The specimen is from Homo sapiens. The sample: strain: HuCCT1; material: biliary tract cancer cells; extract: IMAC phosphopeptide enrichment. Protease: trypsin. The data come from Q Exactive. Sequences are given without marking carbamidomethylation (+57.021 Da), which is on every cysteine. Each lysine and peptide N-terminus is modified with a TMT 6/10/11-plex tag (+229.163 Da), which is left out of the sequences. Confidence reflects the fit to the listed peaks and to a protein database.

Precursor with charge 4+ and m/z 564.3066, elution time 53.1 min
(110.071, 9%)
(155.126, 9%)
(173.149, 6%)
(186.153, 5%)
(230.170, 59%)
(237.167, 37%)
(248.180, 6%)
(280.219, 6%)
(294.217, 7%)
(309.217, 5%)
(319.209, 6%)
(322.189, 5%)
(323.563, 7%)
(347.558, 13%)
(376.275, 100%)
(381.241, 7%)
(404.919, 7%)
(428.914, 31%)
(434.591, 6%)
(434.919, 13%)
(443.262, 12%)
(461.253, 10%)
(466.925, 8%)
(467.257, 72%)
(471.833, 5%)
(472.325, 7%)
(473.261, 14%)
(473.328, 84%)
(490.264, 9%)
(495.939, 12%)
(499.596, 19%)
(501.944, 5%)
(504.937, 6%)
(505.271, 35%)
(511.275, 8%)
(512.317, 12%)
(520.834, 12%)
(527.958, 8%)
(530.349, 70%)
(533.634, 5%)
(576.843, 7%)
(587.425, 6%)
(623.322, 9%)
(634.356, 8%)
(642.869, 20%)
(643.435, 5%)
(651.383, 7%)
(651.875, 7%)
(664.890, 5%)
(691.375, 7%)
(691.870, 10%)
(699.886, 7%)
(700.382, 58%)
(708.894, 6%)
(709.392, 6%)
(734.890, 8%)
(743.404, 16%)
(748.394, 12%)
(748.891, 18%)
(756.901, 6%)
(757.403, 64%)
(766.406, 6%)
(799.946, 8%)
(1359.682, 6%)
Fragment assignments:
376.275 y1
473.328 y2
237.167 y2++
530.349 y3
643.435 y4
587.425 b1
294.217 b1++
520.834 b5-H3PO4++
642.869 b7-H3PO4++
700.382 b8-H3PO4++
757.403 b9-H3PO4++
230.170 intact tag
Best match: KLS(ph)RDEDDNLGPK - 99%
Modifications: phosphorylation on S3 | Explained intensity: 49% | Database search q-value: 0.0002 | Species: Homo sapiens